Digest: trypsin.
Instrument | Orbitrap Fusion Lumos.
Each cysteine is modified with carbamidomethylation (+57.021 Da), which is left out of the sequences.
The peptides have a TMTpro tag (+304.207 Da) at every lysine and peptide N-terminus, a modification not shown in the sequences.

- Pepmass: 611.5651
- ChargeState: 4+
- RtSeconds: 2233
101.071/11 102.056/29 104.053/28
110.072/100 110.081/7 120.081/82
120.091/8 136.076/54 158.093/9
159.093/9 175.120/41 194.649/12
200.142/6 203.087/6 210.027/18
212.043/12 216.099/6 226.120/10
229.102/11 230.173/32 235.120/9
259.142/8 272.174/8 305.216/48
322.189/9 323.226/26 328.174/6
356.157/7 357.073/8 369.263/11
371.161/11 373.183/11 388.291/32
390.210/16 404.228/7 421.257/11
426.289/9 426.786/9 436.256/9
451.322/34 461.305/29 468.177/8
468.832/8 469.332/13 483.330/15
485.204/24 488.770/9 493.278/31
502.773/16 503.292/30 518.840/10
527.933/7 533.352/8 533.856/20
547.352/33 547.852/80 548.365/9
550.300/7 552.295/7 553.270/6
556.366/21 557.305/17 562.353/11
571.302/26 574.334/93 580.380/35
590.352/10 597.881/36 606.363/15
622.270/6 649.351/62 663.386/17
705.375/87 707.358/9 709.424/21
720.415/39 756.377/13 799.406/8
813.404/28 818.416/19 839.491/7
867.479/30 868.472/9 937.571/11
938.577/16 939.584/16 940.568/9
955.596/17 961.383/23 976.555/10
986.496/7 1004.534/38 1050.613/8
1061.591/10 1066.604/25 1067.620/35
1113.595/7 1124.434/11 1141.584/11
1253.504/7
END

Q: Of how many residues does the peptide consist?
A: The peptide is 19 residues long.

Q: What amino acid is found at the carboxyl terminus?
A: R = arginine.

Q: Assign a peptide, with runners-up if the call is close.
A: MGINFHHPGTDNIMALNTR
Posterior probability: 99%

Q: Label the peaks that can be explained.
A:
175.120  y1 +R
390.210  y3 +NT
503.292  y4 +L
574.334  y5 +A
705.375  y6 +M
436.256  b1 +M
493.278  b2 +G
606.363  b3 +I
720.415  b4 +N
867.479  b5 +F
1004.534  b6 +H
502.773  b6++
1141.584  b7 +H
571.302  b7++
756.377  b11++
813.404  b12++ +N
158.093  y1-NH3
259.142  y2-NH3
373.183  y3-NH3
557.305  y5-NH3
1113.595  a7
371.161  internal PGTD
485.204  internal PGTDN
104.053  immonium M
110.072  immonium H
120.081  immonium F
305.216  intact tag

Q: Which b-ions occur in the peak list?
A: b1, b2, b3, b4, b5, b6, b7, b11 and b12.

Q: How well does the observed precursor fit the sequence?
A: The deviation from the calculated m/z of 611.5628 is +3.8 ppm.

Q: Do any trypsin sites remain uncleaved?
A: No missed sites.